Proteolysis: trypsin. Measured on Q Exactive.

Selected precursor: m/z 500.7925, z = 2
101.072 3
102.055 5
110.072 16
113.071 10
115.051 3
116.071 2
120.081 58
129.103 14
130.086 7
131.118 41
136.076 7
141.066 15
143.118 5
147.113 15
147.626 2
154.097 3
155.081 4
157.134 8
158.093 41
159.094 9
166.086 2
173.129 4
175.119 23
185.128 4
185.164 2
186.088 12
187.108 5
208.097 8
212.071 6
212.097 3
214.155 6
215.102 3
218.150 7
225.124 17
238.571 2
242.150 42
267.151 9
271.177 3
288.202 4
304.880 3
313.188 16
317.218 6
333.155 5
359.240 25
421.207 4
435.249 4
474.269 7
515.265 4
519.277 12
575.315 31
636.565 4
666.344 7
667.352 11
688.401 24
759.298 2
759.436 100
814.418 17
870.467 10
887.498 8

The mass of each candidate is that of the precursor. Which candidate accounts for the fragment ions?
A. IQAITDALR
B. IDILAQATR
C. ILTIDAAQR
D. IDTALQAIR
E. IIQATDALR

Candidate A, IQAITDALR. Matched b and y ions by option: 10 for A, 2 for B, 2 for C, 4 for D and 6 for E.

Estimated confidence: firm
Explained peaks:
101.07 Q immonium
157.13 internal-AI-CO
158.09 y1-NH3
159.09 y1-NH3 M+1
175.12 y1
185.13 internal-AI
214.16 a2
225.12 b2-NH3
242.15 b2
271.18 y2-NH3
288.20 y2
313.19 b3
359.24 y3
435.25 y8-H2O++
474.27 y4
575.32 y5
688.40 y6
759.44 y7
870.47 y8-NH3
887.50 y8